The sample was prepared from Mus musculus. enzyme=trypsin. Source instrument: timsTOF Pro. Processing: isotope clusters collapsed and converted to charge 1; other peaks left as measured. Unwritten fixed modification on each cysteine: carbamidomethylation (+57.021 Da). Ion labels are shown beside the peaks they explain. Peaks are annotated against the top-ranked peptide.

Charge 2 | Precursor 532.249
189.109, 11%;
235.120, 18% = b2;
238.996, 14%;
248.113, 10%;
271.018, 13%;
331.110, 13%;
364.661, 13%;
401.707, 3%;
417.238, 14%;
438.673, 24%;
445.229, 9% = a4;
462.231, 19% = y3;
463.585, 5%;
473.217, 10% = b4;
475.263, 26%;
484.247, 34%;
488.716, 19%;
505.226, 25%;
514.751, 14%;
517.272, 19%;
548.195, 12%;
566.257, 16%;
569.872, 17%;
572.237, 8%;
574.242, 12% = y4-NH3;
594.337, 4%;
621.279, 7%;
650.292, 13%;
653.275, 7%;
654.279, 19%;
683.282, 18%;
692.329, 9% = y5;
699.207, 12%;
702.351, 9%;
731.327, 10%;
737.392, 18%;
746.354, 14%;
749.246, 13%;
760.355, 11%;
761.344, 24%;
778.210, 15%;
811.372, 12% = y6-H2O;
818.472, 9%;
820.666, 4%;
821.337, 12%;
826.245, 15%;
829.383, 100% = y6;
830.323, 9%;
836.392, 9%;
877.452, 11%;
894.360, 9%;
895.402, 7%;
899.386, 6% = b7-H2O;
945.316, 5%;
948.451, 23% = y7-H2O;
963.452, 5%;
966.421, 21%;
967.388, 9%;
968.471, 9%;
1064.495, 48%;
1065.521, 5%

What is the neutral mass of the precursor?
1062.483 Da, which is the difference m/z − 1.00728 multiplied by 2.

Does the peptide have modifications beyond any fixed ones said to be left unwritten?
No, nothing to report.

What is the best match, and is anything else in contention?
PHHTEWEK
Posterior probability: 0.95
Other candidates: none in contention

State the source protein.
Long-chain specific acyl-CoA dehydrogenase, mitochondrial (Acadl, P51174), residues 74 to 81.